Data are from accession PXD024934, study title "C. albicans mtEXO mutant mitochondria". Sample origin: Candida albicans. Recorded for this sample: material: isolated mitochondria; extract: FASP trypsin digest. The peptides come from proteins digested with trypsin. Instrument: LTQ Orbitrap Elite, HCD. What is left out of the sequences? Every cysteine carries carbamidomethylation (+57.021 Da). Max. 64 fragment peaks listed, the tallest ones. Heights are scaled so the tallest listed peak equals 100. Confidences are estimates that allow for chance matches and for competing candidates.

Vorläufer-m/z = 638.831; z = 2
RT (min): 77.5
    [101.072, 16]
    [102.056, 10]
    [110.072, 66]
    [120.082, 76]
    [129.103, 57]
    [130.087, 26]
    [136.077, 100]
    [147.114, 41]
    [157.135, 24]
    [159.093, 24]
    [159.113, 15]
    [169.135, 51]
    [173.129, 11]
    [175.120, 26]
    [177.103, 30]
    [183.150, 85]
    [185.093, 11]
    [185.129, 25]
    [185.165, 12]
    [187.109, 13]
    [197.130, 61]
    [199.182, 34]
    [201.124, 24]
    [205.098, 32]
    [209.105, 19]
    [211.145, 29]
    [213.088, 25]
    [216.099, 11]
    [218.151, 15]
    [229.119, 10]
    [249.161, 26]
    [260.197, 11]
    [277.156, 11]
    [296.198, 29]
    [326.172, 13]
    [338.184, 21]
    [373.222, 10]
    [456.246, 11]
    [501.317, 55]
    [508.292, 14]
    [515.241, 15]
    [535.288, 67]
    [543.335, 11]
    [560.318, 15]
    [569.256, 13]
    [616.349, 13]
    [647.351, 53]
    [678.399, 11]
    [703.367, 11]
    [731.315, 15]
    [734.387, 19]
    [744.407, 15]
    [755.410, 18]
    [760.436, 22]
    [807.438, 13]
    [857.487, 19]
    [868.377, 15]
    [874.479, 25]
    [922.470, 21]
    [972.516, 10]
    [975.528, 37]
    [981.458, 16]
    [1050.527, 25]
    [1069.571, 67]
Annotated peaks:
110.072: imm(H)
129.103: y1-H2O+
130.087: y1-NH3+
147.114: y1+
169.135: a2+
197.130: b2+
201.124: y2-NH3+
218.151: y2+
296.198: b3+
515.241: y4+
731.315: y6+
744.407: b7-H2O+
868.377: y7+
981.458: y8+
Possible identities:
1) PVVLHTDHCAK | confident
Molecular formula: C55H89N17O16S; Calculated mass: 1275.6394 Da; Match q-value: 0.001; Species: Candida albicans; Specificity: one end was not made by the enzyme; Residues the ladder does not order: P1-V2, T6-D7, H8-C9